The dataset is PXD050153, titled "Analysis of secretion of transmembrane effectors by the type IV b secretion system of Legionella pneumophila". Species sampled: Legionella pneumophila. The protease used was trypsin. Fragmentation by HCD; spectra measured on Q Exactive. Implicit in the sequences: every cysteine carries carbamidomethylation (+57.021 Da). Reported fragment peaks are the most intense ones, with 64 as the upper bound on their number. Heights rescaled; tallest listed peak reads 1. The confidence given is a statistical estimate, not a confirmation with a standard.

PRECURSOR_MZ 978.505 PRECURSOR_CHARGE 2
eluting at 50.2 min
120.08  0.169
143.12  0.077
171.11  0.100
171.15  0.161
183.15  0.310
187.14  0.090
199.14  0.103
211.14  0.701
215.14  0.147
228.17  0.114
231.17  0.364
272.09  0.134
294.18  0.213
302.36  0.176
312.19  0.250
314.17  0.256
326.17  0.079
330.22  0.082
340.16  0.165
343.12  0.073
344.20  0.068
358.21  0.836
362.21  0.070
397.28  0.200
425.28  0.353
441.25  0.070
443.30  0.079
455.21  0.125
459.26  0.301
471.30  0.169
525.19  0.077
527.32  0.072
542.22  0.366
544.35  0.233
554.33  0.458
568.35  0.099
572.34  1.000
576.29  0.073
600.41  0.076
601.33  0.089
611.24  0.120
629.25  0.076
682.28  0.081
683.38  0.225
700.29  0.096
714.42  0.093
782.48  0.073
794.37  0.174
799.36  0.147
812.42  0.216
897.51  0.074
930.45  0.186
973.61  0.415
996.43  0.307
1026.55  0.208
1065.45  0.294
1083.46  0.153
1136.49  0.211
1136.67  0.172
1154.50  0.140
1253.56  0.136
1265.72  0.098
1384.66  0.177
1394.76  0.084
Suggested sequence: ITPLFPLDEPNQSDSAVL - 90%
Modifications: none; Calculated mass: 1954.9888 Da; Bonds covered: 8 of 17; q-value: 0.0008; Neutral mass: 1954.995 Da; Peptide ends: one end was not made by the enzyme; Stretches of unproven order: I1-T2, P6-L7, P10-A16, V17-L18
Explained peaks:
  231.17 y2
  930.45 y9
  1384.66 y13
  215.14 b2
  312.19 b3
  425.28 b4
  572.34 b5
  782.48 b7
  897.51 b8
  1026.55 b9
  294.18 b3-H2O
  554.33 b5-H2O
  187.14 a2
  397.28 a4
  544.35 a5
  326.17 PLD internal
  340.16 PNQ internal
  358.21 PLF internal
  455.21 PLDE internal
  459.26 TPLF internal
  471.30 LFPL internal
  542.22 PNQSD internal
  568.35 PLFPL internal
  629.25 PNQSDS internal
  683.38 PLFPLD internal
  120.08 F immonium